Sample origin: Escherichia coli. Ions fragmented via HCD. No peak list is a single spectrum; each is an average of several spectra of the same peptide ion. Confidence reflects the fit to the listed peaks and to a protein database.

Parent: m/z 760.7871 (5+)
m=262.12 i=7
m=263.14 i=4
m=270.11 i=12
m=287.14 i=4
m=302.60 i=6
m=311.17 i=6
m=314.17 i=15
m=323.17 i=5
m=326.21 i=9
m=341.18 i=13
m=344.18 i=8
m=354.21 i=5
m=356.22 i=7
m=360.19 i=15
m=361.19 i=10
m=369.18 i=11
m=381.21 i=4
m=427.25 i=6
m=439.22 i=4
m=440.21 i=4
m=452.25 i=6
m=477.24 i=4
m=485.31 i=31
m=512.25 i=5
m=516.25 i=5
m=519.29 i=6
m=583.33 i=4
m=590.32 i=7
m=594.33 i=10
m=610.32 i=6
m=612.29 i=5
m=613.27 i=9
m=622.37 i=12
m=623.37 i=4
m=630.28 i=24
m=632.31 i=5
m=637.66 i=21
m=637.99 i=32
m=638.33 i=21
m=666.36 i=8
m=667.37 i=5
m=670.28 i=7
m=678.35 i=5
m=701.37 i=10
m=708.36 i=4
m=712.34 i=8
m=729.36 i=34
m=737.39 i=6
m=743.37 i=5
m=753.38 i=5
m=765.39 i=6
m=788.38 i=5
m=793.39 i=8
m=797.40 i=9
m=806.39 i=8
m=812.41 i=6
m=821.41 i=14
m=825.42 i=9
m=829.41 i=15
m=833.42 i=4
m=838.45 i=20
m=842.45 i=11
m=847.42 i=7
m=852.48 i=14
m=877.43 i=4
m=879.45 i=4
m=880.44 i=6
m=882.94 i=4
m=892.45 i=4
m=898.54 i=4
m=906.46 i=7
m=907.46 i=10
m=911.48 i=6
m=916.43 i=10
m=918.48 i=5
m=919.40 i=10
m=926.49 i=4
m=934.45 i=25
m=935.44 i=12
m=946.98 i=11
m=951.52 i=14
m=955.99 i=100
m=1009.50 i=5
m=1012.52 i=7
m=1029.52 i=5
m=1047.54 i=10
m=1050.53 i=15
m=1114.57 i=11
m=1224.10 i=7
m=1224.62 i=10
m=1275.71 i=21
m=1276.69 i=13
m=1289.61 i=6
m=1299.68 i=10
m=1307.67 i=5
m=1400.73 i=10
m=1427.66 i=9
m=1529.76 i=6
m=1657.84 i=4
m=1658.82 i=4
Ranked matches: {"LAEIYSEAGLPDGVFN(deam)VLPGVGAETGQYLTDHPGIAK": "99%"}
Chemical formula: C172H263N41O56
Theoretical neutral mass: 3798.8992 Da
Share of listed intensity explained: 55%
Backbone bonds with an ion: 20 of 36
Ions assigned: 270.11 int(PDG); 287.14 int(TGQ); 311.17 int(PGVG); 314.17 b3; 360.19 y7-18^2; 369.18 int(PDGV); 427.25 b4; 477.24 int(AEIY); 485.31 y5; 516.25 int(PDGVF); 590.32 b5; 622.37 y6; 623.37 y6 isotope; 637.66 y19^3; 637.99 y19^3 isotope; 638.33 y19^3 2nd isotope; 737.39 y7; 765.39 y14^2; 788.38 b7-18; 806.39 b7; 821.41 y8-17; 829.41 y16^2; 838.45 y8; 877.43 b8; 906.46 a9; 907.46 y18^2; 916.43 b9-18; 918.48 y27^3; 934.45 b9; 935.44 b9 isotope; 946.98 y19-18^2; 951.52 y9; 955.99 y19^2; 1012.52 y20^2; 1029.52 b10-18; 1047.54 b10; 1114.57 y10; 1224.62 y11-18; 1299.68 y12; 1400.73 y13; 1529.76 y14; 1657.84 y16; 1658.82 y16 isotope